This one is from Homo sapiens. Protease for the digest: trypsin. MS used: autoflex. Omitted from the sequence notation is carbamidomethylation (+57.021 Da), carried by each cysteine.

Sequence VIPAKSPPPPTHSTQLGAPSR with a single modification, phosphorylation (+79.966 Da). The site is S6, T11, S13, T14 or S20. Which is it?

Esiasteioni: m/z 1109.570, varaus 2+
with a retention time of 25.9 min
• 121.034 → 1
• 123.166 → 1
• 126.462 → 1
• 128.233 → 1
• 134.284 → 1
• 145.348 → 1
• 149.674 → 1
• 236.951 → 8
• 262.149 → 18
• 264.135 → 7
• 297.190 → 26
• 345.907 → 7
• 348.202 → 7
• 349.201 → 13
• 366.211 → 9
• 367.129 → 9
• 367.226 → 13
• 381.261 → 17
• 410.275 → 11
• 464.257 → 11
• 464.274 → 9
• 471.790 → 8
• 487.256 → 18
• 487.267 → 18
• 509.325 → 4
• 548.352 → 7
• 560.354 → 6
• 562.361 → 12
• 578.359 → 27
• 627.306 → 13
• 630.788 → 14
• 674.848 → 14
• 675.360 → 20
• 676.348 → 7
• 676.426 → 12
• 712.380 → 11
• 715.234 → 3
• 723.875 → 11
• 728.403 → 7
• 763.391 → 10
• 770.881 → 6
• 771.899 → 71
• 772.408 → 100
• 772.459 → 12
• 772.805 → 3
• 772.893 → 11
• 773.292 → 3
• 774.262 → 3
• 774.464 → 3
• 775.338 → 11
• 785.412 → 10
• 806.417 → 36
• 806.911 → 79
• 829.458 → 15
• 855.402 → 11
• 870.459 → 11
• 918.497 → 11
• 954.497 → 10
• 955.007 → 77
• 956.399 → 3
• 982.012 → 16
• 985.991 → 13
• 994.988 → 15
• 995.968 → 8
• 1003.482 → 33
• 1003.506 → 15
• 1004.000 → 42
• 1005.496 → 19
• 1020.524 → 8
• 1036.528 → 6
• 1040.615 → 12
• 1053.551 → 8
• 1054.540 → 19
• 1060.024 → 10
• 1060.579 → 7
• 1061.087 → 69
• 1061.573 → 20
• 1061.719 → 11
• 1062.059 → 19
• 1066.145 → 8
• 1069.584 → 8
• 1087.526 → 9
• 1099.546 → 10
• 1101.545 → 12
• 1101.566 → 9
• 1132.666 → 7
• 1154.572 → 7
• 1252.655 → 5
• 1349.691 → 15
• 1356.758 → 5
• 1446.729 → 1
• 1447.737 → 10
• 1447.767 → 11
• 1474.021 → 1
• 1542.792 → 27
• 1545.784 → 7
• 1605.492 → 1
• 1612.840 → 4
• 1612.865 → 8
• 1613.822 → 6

Modified at S6: VIPAKS[+79.9663]PPPPTHSTQLGAPSR. It is S6, and not T11, that fits y13++ at 674.848, y15++ at 771.899 and y15 at 1542.792. Putting the modification on S6 matches y13++ at 674.848, y15++ at 771.899 and y15 at 1542.792; putting it on S13 does not. Evidence: y15++ at 771.899, y8 at 829.458 and y15 at 1542.792. Fits S6. Does not fit T14.

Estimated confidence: 0.99
Explained peaks: 262.149 y2; 297.190 internal PAK; 410.275 internal IPAK; 487.267 y5; 578.359 b6-H3PO4; 674.848 y13++; 676.348 b6; 728.403 y7; 763.391 y15-NH3++; 771.899 y15++; 772.408 y15++ isotope; 772.459 b8-H3PO4; 806.417 y16-H3PO4++; 829.458 y8; 855.402 y16++; 870.459 b8; 954.497 y19-H3PO4++; 994.988 y19-NH3++; 1003.506 y19++; 1036.528 y10-NH3; 1053.551 y10; 1060.024 y20++; 1060.579 precursor-H3PO4++; 1154.572 y11; 1542.792 y15